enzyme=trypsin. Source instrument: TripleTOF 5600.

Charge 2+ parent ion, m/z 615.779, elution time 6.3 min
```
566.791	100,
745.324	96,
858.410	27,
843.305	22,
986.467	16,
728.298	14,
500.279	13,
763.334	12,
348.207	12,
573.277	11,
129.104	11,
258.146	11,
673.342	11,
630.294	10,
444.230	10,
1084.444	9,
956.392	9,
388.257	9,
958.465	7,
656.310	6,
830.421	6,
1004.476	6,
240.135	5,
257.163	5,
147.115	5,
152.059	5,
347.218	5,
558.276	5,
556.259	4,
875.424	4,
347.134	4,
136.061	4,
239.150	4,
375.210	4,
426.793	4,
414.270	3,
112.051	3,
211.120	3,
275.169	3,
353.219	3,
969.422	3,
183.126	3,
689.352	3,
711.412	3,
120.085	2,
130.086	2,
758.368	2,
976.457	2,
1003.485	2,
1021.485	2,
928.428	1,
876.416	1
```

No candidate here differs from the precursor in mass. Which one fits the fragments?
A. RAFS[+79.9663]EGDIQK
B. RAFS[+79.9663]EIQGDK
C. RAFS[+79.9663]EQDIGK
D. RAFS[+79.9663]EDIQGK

Choose A, RAFS[+79.9663]EGDIQK. Tally of matched b and y ions: 8 for A, 5 for B, 4 for C and 4 for D.

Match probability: 0.99
Fragment annotation:
- y1-H2O, 129.104
- y1-NH3, 130.086
- y1, 147.115
- b2-NH3, 211.120
- y2-H2O, 257.163
- y2-NH3, 258.146
- y2, 275.169
- a3, 347.218
- b3, 375.210
- y3, 388.257
- b4-H3PO4, 444.230
- p-H3PO4^2, 566.791
- b5-H3PO4, 573.277
- b6-H3PO4, 630.294
- y6, 689.352
- b7-H3PO4, 745.324
- y7-H3PO4, 758.368
- b7, 843.305
- b8-H3PO4, 858.410
- b8, 956.392
- y9-H3PO4, 976.457
- b9-H3PO4, 986.467
- b9, 1084.444